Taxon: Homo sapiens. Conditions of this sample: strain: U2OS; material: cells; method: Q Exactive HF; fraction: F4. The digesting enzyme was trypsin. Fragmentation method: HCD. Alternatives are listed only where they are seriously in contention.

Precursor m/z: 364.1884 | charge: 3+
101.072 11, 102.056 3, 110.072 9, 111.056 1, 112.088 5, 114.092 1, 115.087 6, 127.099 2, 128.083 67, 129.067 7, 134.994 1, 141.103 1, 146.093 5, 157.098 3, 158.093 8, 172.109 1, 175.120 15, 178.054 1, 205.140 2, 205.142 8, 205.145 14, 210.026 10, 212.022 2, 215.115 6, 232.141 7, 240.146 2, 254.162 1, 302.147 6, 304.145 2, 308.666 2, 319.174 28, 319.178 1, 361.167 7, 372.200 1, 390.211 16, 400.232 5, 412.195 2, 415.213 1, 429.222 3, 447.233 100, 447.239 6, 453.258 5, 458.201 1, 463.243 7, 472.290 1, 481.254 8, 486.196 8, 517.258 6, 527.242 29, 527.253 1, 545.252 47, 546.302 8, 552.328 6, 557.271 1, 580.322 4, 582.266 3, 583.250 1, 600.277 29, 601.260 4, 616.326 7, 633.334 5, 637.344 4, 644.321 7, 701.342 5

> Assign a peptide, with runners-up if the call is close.
M[Oxidation]RGPSVGASGR
Match confidence: 99%

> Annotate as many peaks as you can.
175.120  y1
232.141  y2
319.174  y3
390.211  y4
447.233  y5
546.302  y6
633.334  y7
304.145  b2
361.167  b3
545.252  b5
644.321  b6
701.342  b7
158.093  y1-NH3
215.115  y2-NH3
302.147  y3-NH3
372.200  y4-H2O
429.222  y5-H2O
240.146  b2-CH4SO
481.254  b5-CH4SO
527.242  b5-H2O
580.322  b6-CH4SO
637.344  b7-CH4SO
517.258  a5
616.326  a6
101.072  internal-GA-CO
129.067  internal-GA
157.098  internal-VG
112.088  imm R-NH3

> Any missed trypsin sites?
The enzyme failed to cut after R2, giving a count of 1.